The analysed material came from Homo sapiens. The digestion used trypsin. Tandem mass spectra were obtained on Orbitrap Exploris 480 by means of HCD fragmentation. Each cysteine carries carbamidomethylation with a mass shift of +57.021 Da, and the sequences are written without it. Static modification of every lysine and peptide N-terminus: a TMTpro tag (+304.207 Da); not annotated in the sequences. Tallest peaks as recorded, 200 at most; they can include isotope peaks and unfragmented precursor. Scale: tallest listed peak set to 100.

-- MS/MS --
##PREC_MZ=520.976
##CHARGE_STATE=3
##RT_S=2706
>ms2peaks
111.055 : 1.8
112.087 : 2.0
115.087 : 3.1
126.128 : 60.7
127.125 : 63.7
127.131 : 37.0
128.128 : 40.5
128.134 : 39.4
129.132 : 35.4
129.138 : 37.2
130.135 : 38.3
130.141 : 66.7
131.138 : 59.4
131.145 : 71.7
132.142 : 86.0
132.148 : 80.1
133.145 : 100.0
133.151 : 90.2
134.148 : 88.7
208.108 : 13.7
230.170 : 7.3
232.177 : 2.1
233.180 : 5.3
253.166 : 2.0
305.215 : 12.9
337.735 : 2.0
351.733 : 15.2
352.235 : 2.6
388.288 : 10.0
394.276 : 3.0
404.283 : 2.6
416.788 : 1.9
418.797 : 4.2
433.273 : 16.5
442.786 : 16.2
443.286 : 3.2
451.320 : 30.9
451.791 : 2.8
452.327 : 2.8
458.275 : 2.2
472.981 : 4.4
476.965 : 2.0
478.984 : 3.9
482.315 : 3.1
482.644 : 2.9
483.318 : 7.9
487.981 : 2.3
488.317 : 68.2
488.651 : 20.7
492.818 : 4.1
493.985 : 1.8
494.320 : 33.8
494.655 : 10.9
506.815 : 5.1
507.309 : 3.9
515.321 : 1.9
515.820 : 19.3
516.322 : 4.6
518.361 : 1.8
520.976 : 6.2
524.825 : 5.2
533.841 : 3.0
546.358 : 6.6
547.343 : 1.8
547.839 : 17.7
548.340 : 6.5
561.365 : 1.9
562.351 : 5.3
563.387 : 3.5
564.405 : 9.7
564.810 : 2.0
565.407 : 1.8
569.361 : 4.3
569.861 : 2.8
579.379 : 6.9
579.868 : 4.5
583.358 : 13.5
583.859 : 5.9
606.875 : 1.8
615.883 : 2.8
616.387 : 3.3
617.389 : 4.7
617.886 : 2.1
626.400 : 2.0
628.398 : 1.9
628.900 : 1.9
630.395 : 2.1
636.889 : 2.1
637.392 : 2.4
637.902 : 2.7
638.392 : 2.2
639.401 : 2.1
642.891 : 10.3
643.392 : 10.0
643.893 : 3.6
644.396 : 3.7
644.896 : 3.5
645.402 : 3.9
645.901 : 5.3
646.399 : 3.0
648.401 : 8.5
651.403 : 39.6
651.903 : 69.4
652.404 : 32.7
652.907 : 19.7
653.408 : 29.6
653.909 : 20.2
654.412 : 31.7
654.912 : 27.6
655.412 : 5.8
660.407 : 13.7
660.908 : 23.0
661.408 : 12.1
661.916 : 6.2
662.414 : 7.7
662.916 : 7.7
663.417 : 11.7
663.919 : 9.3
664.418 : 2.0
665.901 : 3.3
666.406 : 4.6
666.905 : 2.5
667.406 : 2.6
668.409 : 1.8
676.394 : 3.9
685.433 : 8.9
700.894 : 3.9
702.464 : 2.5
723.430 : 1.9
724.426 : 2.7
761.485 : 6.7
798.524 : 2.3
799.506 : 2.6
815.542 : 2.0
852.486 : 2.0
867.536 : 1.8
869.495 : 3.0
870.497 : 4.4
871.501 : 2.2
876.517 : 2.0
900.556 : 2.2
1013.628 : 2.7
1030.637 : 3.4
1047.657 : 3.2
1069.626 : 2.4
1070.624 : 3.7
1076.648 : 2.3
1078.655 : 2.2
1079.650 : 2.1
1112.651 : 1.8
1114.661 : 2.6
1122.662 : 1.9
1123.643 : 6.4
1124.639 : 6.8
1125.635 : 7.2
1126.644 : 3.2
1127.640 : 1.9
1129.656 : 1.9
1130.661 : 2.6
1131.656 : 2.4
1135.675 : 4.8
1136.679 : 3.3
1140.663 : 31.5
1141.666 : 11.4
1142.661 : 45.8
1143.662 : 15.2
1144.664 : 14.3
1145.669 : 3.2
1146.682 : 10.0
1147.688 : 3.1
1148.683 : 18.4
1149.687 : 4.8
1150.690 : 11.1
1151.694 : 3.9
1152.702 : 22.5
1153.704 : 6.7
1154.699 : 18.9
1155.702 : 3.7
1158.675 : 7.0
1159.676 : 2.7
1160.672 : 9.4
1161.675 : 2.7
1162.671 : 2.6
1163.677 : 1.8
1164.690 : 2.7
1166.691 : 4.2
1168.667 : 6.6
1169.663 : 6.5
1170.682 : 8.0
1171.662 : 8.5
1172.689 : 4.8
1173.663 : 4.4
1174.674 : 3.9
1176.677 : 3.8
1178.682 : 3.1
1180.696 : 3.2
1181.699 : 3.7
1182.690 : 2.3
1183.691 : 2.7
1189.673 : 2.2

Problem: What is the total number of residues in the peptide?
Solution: Residue count: 7.

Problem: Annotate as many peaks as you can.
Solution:
451.320  y1 +K
579.379  y2 +Q
433.273  b1 +Q
546.358  b2 +L
702.464  b3 +R
351.733  b3²⁺
815.542  b4 +L
561.365  y2-H2O
562.351  y2-NH3
648.401  y3-H3PO4
761.485  y4-H3PO4
685.433  b3-NH3
798.524  b4-NH3
442.786  b5-H3PO4²⁺
506.815  b6-H3PO4²⁺
518.361  a2
488.317  parent-H3PO4³⁺
520.976  parent³⁺
112.087  imm(R-NH3)
305.215  tag ion
126.128  reporter
127.125  reporter
127.131  reporter
128.128  reporter
128.134  reporter
129.132  reporter
129.138  reporter
130.135  reporter
130.141  reporter
131.138  reporter
131.145  reporter
132.142  reporter
132.148  reporter
133.145  reporter
133.151  reporter
134.148  reporter
352.235  b3²⁺ M+1
443.286  b5-H3PO4²⁺ M+1
452.327  y1 M+1
488.651  parent-H3PO4³⁺ M+1

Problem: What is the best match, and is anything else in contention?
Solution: QLRLS[+79.9663]QK
Assignment confidence: 99%

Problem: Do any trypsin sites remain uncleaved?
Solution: Yes, 1: after R3.

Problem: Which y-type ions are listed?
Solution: y1 and y2.

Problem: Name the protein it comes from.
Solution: RNA-binding protein NOB1 (NOB1, Q9ULX3), residues 348 to 354.